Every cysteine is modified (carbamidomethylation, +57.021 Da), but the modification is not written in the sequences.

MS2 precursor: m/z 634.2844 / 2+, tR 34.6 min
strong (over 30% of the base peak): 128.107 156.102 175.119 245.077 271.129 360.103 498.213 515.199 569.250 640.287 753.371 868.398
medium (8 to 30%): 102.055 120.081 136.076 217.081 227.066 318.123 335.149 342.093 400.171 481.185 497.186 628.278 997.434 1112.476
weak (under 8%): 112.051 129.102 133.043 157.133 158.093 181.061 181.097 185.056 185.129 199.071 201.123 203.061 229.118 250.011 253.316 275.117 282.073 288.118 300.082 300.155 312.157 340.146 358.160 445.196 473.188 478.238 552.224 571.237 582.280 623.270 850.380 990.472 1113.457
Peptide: [+42.0106]-LDEDLAAYCR
Probability: 99%
Other contenders: -
Modified residues: acetylation on the N-terminus
Theoretical neutral mass: 1266.5551 Da
Explained intensity: 92%
Bonds covered: 9 of 9
Precursor neutral mass: 1266.554 Da
Residues whose order the peaks leave open: none
Peak labels: int. DED = 360.103; y5 = 640.287; int. DE = 245.077; y4 = 569.250; b1 = 156.102; a1 = 128.107; b2 = 271.129; y3 = 498.213; y7 = 868.398; y6 = 753.371; y1 = 175.119; b4 = 515.199; y2 = 335.149; int. DED-H2O = 342.093; y2-NH3 = 318.123; int. DE-CO = 217.081; y9 = 1112.476; y8 = 997.434; y3-NH3 = 481.185; immonium E = 102.055; int. DE-H2O = 227.066; immonium Y = 136.076; b4-H2O = 497.186; b3 = 400.171; b5 = 628.278; int. DL-CO = 201.123; immonium C(cam) = 133.043; int. LA = 185.129; y1-NH3 = 158.093; int. EDL = 358.160; int. DL = 229.118; int. DLA = 300.155; y7-H2O = 850.380; y4-NH3 = 552.224; int. DEDL = 473.188; int. LA-CO = 157.133

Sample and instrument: The sample comes from Homo sapiens. The sample: run type: fraction series; material: post-mortem brain tissue; clinical group: dementia; fraction: ERLIC fraction 14. Digestion was done with trypsin. Fragmented by HCD.